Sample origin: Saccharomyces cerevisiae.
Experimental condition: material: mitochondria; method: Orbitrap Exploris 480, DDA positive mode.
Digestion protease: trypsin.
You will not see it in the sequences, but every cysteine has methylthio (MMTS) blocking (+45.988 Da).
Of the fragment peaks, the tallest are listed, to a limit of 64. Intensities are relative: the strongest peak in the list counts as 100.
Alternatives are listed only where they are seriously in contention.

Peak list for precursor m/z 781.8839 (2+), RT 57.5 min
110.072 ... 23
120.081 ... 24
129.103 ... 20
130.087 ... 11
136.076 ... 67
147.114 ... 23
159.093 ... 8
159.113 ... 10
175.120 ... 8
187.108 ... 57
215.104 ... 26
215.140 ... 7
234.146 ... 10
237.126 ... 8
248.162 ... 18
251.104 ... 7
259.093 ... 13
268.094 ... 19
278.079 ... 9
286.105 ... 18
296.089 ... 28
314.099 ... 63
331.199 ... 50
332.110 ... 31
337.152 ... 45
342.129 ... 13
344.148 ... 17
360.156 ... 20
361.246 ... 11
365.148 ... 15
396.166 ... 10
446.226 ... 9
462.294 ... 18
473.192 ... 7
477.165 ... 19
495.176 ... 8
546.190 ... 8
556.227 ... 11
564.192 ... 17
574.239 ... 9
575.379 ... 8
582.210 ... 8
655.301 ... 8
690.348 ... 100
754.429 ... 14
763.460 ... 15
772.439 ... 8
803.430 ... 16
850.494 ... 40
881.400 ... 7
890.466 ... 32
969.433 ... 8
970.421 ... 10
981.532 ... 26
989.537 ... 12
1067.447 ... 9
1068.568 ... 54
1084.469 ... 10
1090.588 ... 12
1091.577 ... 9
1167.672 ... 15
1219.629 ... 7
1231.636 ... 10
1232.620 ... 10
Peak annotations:
147.114 → y1
234.146 → y2
331.199 → y3
446.226 → y4
690.348 → y6
803.430 → y7
890.466 → y8
989.537 → y9
1090.588 → y10
1219.629 → y11
215.104 → b2
344.148 → b3
473.192 → b4
574.239 → b5
129.103 → y1-18
130.087 → y1-17
556.227 → b5-18
655.301 → b6-18
187.108 → a2
360.156 → internal PFD
120.081 → imm(F)
Possible identities:
1) DVEETVSIPFDPSK (99%)
Modified residues: none
Elemental formula: C69H107N15O26
Precursor mass error: +1.3 ppm
Observed mass: 1561.753 Da
Order taken from the database: D1-V2, P9-F10